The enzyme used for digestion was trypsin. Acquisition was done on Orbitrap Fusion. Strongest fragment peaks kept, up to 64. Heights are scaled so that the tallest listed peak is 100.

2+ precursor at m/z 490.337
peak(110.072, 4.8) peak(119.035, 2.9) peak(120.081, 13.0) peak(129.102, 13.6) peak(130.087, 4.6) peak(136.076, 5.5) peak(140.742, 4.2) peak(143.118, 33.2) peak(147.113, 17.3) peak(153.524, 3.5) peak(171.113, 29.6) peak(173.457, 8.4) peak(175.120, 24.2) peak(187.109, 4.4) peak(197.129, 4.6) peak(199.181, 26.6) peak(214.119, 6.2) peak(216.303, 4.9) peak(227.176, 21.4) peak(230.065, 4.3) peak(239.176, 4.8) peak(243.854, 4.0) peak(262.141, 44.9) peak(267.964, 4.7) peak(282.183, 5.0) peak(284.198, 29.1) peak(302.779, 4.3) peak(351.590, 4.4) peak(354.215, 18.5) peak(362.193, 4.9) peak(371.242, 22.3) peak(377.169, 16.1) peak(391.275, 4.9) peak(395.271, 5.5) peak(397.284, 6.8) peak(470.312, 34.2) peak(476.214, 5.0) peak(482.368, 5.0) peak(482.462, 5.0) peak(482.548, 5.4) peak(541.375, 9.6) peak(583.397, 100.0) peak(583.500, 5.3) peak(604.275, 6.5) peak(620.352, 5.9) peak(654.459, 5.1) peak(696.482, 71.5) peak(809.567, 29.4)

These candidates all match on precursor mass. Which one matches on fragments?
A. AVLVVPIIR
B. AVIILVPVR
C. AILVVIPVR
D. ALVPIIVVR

Candidate B.

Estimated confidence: almost certain
Peak labels:
m/z 583.397: y5
m/z 696.482: y6
m/z 470.312: y4
m/z 143.118: a2
m/z 171.113: b2
m/z 809.567: y7
m/z 284.198: b3
m/z 199.181: internal II-CO
m/z 175.120: y1
m/z 371.242: y3
m/z 227.176: internal II
m/z 354.215: y3-NH3
m/z 397.284: b4
m/z 197.129: internal VP